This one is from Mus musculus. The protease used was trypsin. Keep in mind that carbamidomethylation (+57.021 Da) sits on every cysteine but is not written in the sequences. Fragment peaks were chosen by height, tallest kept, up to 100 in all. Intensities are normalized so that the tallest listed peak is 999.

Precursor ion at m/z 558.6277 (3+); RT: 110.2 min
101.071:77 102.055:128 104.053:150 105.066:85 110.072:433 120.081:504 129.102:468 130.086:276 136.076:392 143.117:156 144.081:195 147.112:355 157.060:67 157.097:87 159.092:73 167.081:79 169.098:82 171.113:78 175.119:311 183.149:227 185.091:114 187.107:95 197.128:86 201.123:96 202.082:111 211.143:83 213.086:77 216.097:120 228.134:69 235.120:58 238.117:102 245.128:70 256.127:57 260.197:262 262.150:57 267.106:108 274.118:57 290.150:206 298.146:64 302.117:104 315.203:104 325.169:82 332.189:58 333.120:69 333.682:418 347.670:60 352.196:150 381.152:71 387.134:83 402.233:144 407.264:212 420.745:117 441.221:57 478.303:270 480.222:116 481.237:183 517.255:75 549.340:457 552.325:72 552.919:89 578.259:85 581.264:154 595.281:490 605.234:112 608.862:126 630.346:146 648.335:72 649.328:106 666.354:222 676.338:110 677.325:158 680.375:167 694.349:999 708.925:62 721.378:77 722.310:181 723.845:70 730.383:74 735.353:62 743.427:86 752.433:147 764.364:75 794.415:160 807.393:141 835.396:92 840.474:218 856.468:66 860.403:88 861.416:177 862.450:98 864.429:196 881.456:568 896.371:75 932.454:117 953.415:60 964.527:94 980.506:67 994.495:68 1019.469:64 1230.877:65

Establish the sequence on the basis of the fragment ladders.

Precursor m/z 558.6277, charge 3+, neutral mass 1672.861 Da.

y ions: C-terminus first, starting mass water plus a proton (19.018):
y1 147.112: +128.094 = K
y2 260.197: +113.085 = L/I
y3 407.264: +147.067 = F
y4 478.303: +71.039 = A
y5 549.340: +71.037 = A
y6 680.375: +131.035 = M
y7 794.415: +114.040 = N
y8 881.456: +87.041 = S
y9 980.506: +99.050 = V
Interval from the last y ion to the full peptide (MH+): 693.36 = a gap, not read here

b-ion ladder, read starting at the N-terminus, from a single proton (1.007):
b(n) 352.196: +351.189 = a gap, not read here
b(n) 481.237: +129.041 = E
b(n) 595.281: +114.044 = N
b(n) 694.349: +99.068 = V
b(n) 994.495: +300.146 = a gap, not read here

Combined: <351.189>ENVVSNMAAFLK. These steps give only the mass of each gap. L is written for L/I.

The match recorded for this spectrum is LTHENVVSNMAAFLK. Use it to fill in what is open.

351.189 Da is LTH, whose residues add up to 351.191.
Its calculated mass is 1672.861 Da, and the precursor gives 1672.861.

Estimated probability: 99%
What each peak is: immonium E = 102.055; immonium M = 104.053; immonium H = 110.072; immonium F = 120.081; y1-18 = 129.102; y1-17 = 130.086; y1 = 147.112; internal VS-18 = 169.098; internal VS = 187.107; b2-18 = 197.128; internal SN = 202.082; y2 = 260.197; internal HE = 267.106; internal AAF = 290.150; b5^2+ = 298.146; internal SNM = 333.120; b3 = 352.196; internal HEN = 381.152; y3 = 407.264; y4 = 478.303; internal HENV = 480.222; b4 = 481.237; y5 = 549.340; b5-17 = 578.259; b5 = 595.281; a6 = 666.354; b6-18 = 676.338; b6-17 = 677.325; y6 = 680.375; b6 = 694.349; y13-18^2+ = 721.378; y13^2+ = 730.383; y7 = 794.415; b8-18 = 862.450; y8-17 = 864.429; y8 = 881.456; y9 = 980.506; b9 = 994.495